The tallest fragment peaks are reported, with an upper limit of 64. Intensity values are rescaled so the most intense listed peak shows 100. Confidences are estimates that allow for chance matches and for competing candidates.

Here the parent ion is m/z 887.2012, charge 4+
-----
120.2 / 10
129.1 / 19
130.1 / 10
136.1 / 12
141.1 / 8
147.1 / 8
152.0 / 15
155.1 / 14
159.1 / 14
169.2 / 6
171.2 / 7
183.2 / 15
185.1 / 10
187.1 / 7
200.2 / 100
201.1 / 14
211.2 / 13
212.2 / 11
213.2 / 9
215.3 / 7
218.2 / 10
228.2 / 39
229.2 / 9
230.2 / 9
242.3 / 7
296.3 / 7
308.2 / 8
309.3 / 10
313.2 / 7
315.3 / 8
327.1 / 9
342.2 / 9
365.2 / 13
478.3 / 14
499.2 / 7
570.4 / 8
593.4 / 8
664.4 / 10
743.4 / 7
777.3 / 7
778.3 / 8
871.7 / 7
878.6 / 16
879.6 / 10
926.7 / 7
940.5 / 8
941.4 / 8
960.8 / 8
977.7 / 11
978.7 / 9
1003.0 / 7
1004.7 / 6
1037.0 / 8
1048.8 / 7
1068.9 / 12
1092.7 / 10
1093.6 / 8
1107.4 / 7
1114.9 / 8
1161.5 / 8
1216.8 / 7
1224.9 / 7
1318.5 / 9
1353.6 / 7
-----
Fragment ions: 147.1 y1, 218.2 y2, 365.2 y3, 183.2 y3++, 478.3 y4, 593.4 y5, 664.4 y6, 878.6 y8, 977.7 y9, 1092.7 y10, 940.5 y16++, 1004.7 y17++, 1161.5 y20++, 1318.5 y22++, 1353.6 y23++, 1003.0 y26+++, 228.2 b2, 342.2 b3, 129.1 y1-H2O, 200.2 a2 or y2-H2O, 1068.9 y18++ or y28+++, 120.2 immonium F, 159.1 immonium W, 879.6 y8 13C, 1093.6 y10 13C
Top hit: NINPTQTAAWQALQ[+0.9840]KHFDEMKDVTIADLFAK, 0.50; NINPTQTAAWQ[+0.9840]ALQKHFDEMKDVTIADLFAK, 0.20; NINPTQTAAWQALQKHFDEMKDVTIADLFAK via the M+1 peak, 0.15
Protein: Glucose-6-phosphate isomerase (pgi, P0A6T2)
Protein's organism: Escherichia coli

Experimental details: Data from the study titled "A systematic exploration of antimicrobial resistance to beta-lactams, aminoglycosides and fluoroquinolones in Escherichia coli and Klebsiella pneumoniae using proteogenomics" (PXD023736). Sample: Escherichia coli. Cleaved with trypsin. The peptide ions were fragmented by HCD; the mass spectrometer was Orbitrap Fusion Lumos. The fragment scans are low resolution (about ±0.5 m/z).